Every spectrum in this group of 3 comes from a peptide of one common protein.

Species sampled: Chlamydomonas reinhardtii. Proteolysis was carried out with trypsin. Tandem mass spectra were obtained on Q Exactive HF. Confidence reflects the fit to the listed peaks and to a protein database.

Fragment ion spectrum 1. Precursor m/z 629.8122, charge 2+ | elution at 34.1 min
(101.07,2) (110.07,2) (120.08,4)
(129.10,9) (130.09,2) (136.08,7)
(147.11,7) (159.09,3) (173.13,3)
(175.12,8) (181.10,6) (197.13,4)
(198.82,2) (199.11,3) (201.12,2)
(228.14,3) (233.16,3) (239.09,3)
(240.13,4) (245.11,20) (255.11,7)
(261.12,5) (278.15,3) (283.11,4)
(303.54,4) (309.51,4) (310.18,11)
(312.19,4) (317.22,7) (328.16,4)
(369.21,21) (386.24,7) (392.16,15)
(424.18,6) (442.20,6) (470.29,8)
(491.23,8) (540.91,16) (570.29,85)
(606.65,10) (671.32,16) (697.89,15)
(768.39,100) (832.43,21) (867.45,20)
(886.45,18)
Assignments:
ion	m/z
y1+ +K	147.11
y2+ +Y	310.18
y4+ +PY	570.29
y6+ +PT	768.39
y7+ +V	867.45
b3+ +M[+15.9949]PF	392.16
b4+ +V	491.23
y1-H2O+	129.10
y1-NH3+	130.09
b2-CH4SO+	181.10
b3-CH4SO+	328.16
b6-H2O+	671.32
internal VP	197.13
internal PT	199.11
internal PY	261.12
internal PYY	424.18
F immonium	120.08
Y immonium	136.08
Match: M[+15.9949]PFVPTPYYK 99%

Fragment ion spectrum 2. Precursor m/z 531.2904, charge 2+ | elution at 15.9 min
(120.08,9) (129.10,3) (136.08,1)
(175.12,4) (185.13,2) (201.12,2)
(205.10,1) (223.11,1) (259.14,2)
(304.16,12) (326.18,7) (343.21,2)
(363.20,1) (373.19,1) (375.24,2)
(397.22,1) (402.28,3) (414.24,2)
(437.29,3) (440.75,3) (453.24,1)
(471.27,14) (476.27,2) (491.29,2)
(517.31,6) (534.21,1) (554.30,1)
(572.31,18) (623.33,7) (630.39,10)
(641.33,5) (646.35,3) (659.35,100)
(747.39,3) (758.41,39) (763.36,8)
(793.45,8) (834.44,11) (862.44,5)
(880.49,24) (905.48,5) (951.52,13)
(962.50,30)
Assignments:
ion	m/z
y1+ +R	175.12
y3+ +PA	343.21
y4+ +A	414.24
y5+ +G	471.27
y6+ +T	572.31
y7+ +S	659.35
y8+ +V	758.41
y9+ +F	905.48
y9++	453.24
y10+ +G	962.50
b3+ +VGF	304.16
y3-NH3+	326.18
y6-H2O+	554.30
y7-H2O+	641.33
a2+	129.10
internal GF	205.10
F immonium	120.08
Match: VGFVSTGAPAR 99%

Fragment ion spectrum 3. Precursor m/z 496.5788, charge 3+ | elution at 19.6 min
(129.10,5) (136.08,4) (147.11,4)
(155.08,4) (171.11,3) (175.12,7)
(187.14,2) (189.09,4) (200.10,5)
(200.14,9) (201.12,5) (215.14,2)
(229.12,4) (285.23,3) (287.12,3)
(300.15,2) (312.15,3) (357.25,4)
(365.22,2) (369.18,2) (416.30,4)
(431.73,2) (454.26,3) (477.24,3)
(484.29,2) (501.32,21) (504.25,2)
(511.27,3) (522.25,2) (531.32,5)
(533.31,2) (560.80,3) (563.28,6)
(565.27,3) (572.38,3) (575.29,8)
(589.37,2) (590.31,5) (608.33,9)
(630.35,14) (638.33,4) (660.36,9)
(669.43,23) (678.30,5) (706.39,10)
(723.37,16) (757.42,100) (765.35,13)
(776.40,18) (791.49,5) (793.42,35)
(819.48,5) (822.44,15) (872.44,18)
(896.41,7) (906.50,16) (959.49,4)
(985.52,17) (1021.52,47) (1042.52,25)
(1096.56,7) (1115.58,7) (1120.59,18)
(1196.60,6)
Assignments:
ion	m/z
y1+ +K	147.11
y3+ +FA	365.22
y5+ +KD	608.33
y6+ +D	723.37
y7+ +V	822.44
y9+ +GY	1042.52
b7+	765.35
y1-H2O+	129.10
y2-NH3+	201.12
y11-CH4SO+	1196.60
a2+	200.14
Y immonium	136.08
Match: NIAM[+15.9949]GYVDKDFAK 99%

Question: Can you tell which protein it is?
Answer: Aminomethyltransferase (CHLRE_03g193750v5, A0A2K3DYI9).

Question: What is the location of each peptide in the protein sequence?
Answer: VGFVSTGAPAR (332-342), NIAMGYVDKDFAK (370-382), MPFVPTPYYK (403-412).

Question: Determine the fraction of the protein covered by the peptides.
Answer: 8% of the sequence (34 out of 419 residues).